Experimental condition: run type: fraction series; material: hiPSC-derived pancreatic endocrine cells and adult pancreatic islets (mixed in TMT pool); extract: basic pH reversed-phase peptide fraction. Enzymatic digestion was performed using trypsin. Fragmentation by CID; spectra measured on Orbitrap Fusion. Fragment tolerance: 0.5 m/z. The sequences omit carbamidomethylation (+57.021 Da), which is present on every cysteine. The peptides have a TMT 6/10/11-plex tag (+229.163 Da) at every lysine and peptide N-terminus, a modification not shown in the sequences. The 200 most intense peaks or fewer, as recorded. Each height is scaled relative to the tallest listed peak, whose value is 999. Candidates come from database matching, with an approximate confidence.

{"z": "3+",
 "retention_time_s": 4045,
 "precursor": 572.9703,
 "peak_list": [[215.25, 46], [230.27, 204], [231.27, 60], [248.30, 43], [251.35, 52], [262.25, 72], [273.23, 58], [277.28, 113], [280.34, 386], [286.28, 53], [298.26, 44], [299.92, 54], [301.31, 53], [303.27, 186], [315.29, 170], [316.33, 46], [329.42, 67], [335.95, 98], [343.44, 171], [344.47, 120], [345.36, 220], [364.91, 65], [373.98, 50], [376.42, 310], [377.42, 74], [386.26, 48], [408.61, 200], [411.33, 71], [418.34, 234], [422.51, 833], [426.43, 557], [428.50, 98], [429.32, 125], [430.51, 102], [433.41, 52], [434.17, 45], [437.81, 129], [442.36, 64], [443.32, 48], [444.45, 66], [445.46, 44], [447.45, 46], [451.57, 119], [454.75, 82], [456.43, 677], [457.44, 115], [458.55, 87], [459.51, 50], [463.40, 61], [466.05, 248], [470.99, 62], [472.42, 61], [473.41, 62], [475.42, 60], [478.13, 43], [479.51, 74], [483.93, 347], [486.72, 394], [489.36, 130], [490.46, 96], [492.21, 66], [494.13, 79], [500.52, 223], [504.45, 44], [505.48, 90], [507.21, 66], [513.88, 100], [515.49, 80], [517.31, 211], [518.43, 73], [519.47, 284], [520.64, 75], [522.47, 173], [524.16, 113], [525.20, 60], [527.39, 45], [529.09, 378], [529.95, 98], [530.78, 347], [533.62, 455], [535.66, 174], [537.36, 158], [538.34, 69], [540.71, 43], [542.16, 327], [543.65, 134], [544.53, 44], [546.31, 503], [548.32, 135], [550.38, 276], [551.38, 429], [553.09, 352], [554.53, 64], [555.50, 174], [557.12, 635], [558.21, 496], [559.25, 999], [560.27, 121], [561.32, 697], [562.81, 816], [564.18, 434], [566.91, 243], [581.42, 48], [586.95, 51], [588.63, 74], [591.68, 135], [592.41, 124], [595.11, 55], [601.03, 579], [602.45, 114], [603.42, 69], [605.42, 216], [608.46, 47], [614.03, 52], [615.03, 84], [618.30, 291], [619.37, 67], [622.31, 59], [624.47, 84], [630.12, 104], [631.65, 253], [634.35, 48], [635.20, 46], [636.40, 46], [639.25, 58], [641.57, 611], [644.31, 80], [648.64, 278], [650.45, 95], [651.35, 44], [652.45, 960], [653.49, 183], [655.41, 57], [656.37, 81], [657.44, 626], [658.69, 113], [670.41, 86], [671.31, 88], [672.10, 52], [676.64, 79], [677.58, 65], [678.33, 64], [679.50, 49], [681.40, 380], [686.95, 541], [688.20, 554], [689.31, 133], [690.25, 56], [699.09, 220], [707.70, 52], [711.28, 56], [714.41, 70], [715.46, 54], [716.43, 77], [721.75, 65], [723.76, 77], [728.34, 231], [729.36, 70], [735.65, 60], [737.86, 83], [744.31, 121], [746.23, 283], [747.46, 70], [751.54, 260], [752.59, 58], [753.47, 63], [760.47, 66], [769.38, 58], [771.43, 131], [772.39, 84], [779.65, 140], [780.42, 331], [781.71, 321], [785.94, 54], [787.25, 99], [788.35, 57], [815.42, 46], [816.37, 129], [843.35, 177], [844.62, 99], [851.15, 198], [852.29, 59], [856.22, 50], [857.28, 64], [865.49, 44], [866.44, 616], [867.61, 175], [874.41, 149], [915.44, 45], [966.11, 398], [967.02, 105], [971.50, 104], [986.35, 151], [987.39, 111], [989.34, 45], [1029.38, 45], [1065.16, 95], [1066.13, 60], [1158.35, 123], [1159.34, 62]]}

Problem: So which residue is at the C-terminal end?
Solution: Arginine, symbol R.

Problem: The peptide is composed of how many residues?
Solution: The peptide is 12 residues long.

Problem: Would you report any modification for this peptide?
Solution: No modification to report.

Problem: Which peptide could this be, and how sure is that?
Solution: LLPVVDYEHCSR [99%]

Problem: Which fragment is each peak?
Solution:
- 262.25: y_2
- 315.29: a_1
- 426.43: y_6^2+
- 456.43: b_2
- 457.44: b_2 13C
- 483.93: y_7^2+
- 533.62: y_8^2+
- 559.25: y_4
- 560.27: y_4 13C
- 648.64: b_9^2+
- 652.45: b_4
- 653.49: b_4 13C
- 688.20: y_5
- 689.31: y_5 13C
- 728.34: b_10^2+
- 751.54: b_5
- 752.59: b_5 13C
- 866.44: b_6
- 867.61: b_6 13C

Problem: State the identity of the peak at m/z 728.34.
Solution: The peak at m/z 728.34 is b_10^2+: the first 10 residues (LLPVVDYEHC), charge 2+.